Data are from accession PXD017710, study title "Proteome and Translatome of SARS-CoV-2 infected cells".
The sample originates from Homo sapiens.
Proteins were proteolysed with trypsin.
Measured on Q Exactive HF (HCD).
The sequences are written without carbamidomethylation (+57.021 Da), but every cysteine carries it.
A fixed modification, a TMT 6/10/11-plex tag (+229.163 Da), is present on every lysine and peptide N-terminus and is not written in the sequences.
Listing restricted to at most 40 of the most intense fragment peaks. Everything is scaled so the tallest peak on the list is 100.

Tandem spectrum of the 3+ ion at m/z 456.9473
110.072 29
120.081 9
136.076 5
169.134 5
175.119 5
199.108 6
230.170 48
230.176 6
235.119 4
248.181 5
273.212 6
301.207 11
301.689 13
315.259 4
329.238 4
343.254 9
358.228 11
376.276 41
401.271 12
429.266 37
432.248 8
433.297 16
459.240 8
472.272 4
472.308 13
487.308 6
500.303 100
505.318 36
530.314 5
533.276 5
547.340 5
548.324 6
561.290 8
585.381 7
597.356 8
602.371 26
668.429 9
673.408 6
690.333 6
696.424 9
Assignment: AGAAPVAPEK
Assignment confidence: high, 99%
Runners-up: none in contention
Modifications: only the fixed ones; Chemical formula: C56[13C]8H107N13[15N]2O17; Error: +1.6 ppm; Matched intensity: 70%; Cleavages seen: 9 of 9; Source protein: Rho guanine nucleotide exchange factor 2 (ARHGEF2, Q92974); Residues whose order the peaks leave open: none
Annotation:
| m/z | ion |
|---|---|
| 376.28 | y1 +K |
| 505.32 | y2 +E |
| 602.37 | y3 +P |
| 301.69 | y3++ |
| 673.41 | y4 +A |
| 301.21 | b1 +A |
| 358.23 | b2 +G |
| 429.27 | b3 +A |
| 500.30 | b4 +A |
| 597.36 | b5 +P |
| 696.42 | b6 +V |
| 487.31 | y2-H2O |
| 273.21 | a1 |
| 401.27 | a3 |
| 472.31 | a4 |
| 668.43 | a6 |
| 230.17 | intact tag |